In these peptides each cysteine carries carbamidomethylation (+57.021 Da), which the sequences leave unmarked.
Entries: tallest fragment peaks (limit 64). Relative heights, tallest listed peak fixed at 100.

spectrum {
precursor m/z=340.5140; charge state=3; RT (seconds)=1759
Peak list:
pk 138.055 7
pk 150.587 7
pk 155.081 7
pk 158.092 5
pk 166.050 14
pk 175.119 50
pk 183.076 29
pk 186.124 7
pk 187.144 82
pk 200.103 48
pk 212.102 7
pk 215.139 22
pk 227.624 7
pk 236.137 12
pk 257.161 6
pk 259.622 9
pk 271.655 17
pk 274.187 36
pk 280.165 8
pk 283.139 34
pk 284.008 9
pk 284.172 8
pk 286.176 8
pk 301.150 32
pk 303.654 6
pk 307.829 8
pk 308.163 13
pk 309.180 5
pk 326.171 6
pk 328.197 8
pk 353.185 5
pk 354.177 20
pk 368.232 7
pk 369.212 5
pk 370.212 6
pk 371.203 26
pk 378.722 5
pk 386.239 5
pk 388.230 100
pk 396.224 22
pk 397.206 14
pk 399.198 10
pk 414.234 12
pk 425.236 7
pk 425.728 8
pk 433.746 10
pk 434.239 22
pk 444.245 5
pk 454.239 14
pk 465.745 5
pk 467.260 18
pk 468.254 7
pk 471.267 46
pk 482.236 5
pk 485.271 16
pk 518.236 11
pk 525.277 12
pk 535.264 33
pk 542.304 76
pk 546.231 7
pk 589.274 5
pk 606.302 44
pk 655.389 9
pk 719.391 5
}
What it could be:
1) AQTLAM(ox)NVR: near certain, 99%
Modified residues: oxidation on M6
Error: -2.7 ppm
Intensity explained: 74%
Bond coverage: 7 of 8
Protein match: MHC class I polypeptide-related sequence A (MICA, Q29983)
Location: 158-166
Taxon: Homo sapiens
Ions assigned: 158.092 is y1-NH3, 175.119 is y1, 183.076 is b2-NH3, 187.144 is TL-CO internal, 200.103 is b2, 215.139 is TL internal, 257.161 is y2-NH3, 259.622 is y4-NH3++, 271.655 is y5-CH4SO++, 274.187 is y2, 283.139 is b3-H2O, 286.176 is TLA internal, 301.150 is b3, 303.654 is y5++, 371.203 is y3-NH3, 386.239 is a4, 388.230 is y3, 396.224 is b4-H2O, 397.206 is b4-NH3, 414.234 is b4, 465.745 is y8-H2O++, 467.260 is b5-H2O, 471.267 is y4-CH4SO, 485.271 is b5, 518.236 is y4-NH3, 535.264 is y4, 542.304 is y5-CH4SO, 589.274 is y5-NH3, 606.302 is y5, 655.389 is y6-CH4SO, 719.391 is y6

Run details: The analysed material came from Homo sapiens. The digest was prepared with trypsin. Fragmentation used: HCD.